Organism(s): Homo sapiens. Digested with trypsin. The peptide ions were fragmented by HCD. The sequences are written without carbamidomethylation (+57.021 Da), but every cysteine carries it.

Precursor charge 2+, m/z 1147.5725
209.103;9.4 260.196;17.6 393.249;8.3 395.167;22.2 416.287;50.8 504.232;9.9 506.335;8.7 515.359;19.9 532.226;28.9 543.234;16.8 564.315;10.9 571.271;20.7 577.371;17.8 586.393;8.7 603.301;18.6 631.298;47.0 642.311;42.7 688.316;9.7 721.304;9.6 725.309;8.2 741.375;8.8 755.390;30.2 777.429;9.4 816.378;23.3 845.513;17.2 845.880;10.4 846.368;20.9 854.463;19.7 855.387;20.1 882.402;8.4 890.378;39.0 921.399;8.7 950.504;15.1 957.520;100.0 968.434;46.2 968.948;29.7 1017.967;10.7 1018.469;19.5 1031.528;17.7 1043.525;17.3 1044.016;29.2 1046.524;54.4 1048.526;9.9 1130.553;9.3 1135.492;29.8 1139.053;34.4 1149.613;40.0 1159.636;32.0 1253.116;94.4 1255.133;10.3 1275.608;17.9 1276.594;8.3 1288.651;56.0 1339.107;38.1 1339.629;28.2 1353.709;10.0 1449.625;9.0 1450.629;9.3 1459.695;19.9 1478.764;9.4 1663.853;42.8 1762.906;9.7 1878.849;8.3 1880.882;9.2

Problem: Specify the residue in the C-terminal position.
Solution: Lysine, symbol K.

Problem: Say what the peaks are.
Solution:
* 260.196 = y2+
* 416.287 = y4+
* 515.359 = y5+
* 586.393 = y6+
* 845.513 = y9+
* 1159.636 = y11+
* 1478.764 = y14+
* 1663.853 = y16+
* 1762.906 = y17+
* 950.504 = y18++
* 1043.525 = y20++
* 209.103 = b2+
* 395.167 = b4+
* 532.226 = b5+
* 631.298 = b6+
* 688.316 = b7+
* 816.378 = b8+
* 1135.492 = b11+
* 1449.625 = b13+
* 725.309 = b13++
* 890.378 = b17++
* 1878.849 = b18+
* 968.434 = b19++
* 1017.967 = b20++
* 855.387 = b9-H2O+
* 845.880 = b16-H2O++
* 846.368 = b16-NH3++
* 504.232 = a5+
* 603.301 = a6+
* 1139.053 = precursor-NH3++
* 1018.469 = b20++ M+1
* 1450.629 = b13+ M+1

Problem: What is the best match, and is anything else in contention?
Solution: AHADHVGQGFDWQSTAAVGVLK
ID confidence: confident, 99%